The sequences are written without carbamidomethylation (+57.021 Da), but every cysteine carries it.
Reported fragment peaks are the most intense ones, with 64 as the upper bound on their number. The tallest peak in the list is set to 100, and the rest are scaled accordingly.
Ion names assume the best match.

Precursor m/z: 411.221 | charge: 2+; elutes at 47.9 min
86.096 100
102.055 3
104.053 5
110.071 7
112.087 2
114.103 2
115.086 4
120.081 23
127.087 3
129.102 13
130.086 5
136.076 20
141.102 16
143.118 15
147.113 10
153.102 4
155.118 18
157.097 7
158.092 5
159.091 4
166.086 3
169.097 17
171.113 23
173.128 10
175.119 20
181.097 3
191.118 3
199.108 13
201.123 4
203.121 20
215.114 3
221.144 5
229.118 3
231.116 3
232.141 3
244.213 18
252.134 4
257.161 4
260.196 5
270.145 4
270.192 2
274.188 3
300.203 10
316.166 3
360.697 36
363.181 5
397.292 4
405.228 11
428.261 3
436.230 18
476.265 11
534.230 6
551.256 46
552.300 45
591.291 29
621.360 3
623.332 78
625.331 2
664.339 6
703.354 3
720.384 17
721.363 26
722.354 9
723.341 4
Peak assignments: 175.119 y1 +R, 274.188 y2 +V, 405.228 y3 +M, 552.300 y4 +F, 623.332 y5 +A, 720.384 y6 +P, 360.697 y6(2+), 199.108 b2 +TP, 270.145 b3 +A, 158.092 y1-17, 257.161 y2-17, 703.354 y6-17, 181.097 b2-18, 252.134 b3-18, 171.113 a2, 316.166 PAF internal, 104.053 Imm-M, 112.087 Imm-R-17, 120.081 Imm-F
Proposed peptide: TPAFMVR
Probability correct: 99%
Molecular formula: C37H60N10O9S; Explained intensity: 37%; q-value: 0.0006; Protein's organism: Entamoeba histolytica; Neutral mass: 820.427 Da; Residues whose order the peaks leave open: none

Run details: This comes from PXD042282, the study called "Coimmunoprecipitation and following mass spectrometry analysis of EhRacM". Sample: Entamoeba histolytica HM-1:IMSS. Experimental condition: strain: HM-1:IMSS; material: trophozoites; genotype: empty vector (pEhEx-HA mock); treatment: DSP crosslinking; medium: BIS medium; extract: anti-HA co-immunoprecipitation eluate. Digested with trypsin. Spectrometer: Orbitrap Fusion Lumos.